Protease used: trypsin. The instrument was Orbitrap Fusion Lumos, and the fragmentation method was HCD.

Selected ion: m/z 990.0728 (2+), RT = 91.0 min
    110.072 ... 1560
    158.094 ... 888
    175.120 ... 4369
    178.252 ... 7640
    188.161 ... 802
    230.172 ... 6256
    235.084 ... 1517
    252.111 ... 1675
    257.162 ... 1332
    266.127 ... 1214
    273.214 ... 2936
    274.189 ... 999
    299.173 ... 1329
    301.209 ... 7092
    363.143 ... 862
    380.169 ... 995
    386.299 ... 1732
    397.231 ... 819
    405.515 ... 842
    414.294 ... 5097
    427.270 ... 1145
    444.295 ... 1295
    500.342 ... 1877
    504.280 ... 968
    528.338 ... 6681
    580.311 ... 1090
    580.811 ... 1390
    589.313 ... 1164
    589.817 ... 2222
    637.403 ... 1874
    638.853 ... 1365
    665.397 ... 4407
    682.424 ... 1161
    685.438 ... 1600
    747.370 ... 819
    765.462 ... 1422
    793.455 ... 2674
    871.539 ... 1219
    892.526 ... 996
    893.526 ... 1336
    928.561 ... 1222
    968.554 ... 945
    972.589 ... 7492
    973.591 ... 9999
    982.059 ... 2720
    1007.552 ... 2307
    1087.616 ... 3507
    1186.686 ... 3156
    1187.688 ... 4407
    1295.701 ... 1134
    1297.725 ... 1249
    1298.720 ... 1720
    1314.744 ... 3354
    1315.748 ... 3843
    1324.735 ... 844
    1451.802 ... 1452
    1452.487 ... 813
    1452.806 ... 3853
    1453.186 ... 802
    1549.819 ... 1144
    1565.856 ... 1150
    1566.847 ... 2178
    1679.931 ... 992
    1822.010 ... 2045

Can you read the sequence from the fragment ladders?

Precursor (2+) at m/z 990.0728: neutral mass 1978.131 Da.

Stepping through the y ions from the C-terminus, beginning from water plus a proton (19.018):
y1 175.120: +156.102 = R
y2 274.189: +99.069 = V
y4 444.295: +170.106 = possibly A + V, or G + L/I (order not shown)
y6 685.438: +241.143 = possibly L/I + Q (order not shown)
y8 871.539: +186.101 = possibly S + V (order not shown)
y9 972.589: +101.050 = T
y10 1087.616: +115.027 = D
y11 1186.686: +99.070 = V
y12 1314.744: +128.058 = Q
y13 1451.802: +137.058 = H
y14 1565.856: +114.054 = N
Spacing between the final y ion and MH+: 413.28 = possibly A + L/I, after taking off the terminal +229.16 (order not shown)

b-ion series, N-terminus onward, starting at 1.007 (a proton):
b1 301.209: +300.202 = A with the terminal +229.16
b2 414.294: +113.085 = L/I
b3 528.338: +114.044 = N
b4 665.397: +137.059 = H
b5 793.455: +128.058 = Q
b6 892.526: +99.071 = V
b7 1007.552: +115.026 = D

Putting the steps together: [TMT6plex]-ALNHQVDT[186.101 Da][241.143 Da][170.106 Da]VR. This is not a full sequence. L is written for L/I.

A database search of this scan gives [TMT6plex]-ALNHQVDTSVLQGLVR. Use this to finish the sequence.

Gap 186.101 -> SV (186.100)
Gap 241.143 -> LQ (241.143)
Gap 170.106 -> GL (170.106)
Total: 1978.116 Da calculated, 1978.131 Da from the precursor.

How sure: confident
Peak annotations: 175.120 (y1); 274.189 (y2); 444.295 (y4); 685.438 (y6); 871.539 (y8); 972.589 (y9); 1087.616 (y10); 1186.686 (y11); 1314.744 (y12); 1451.802 (y13); 1565.856 (y14); 301.209 (b1); 414.294 (b2); 528.338 (b3); 665.397 (b4); 793.455 (b5); 892.526 (b6); 1007.552 (b7); 158.094 (y1-NH3); 257.162 (y2-NH3); 427.270 (y4-NH3); 1297.725 (y12-NH3); 589.313 (b9-H2O++); 638.853 (b10-H2O++); 273.214 (a1); 386.299 (a2); 500.342 (a3); 637.403 (a4); 765.462 (a5); 252.111 (int. NH); 266.127 (int. HQ); 299.173 (int. LQG); 380.169 (int. NHQ); 110.072 (imm. H); 230.172 (cleaved tag); 1187.688 (y11 iso1); 1298.720 (y12-NH3 iso1); 1315.748 (y12 iso1)